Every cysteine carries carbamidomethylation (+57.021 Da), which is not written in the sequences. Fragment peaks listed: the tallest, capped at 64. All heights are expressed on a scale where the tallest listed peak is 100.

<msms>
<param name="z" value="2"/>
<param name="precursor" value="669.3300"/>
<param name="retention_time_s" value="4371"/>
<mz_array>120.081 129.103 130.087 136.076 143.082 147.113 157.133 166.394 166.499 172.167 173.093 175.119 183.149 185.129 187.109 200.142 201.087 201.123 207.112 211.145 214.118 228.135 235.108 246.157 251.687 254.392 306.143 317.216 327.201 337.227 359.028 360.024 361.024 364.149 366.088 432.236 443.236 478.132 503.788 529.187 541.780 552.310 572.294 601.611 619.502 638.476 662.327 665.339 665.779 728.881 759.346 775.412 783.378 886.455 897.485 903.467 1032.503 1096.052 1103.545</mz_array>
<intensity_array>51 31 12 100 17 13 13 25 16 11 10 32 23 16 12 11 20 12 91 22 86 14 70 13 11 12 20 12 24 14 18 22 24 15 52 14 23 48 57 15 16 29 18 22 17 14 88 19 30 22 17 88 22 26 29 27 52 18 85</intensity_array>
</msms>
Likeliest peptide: AYAQ(+0.98)QLTEWAR (98%)
Modified residues: deamidation on Q4 | Formula: C60H88N16O19 | Precursor mass error: +3.2 ppm | Explained intensity: 43% | Cleavages seen: 8 of 10 | From protein: Protein kinase C and casein kinase substrate in neurons protein 2 (PACSIN2, Q9UNF0)
Explained peaks: 136.076 = immonium Y; 207.112 = a2; 662.327 = y5; 775.412 = y6; 1103.545 = y9; 235.108 = b2; 1032.503 = y8; 175.119 = y1; 903.467 = y7; 443.236 = y7-18^2; 306.143 = b3; 201.087 = internal AQ(+0.98); 364.149 = internal YAQ(+0.98); 432.236 = y3; 246.157 = y2; 173.093 = internal AQ(+0.98)-28

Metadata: Origin (species): Homo sapiens. Cleaved with trypsin. Note that fragmentation was by HCD.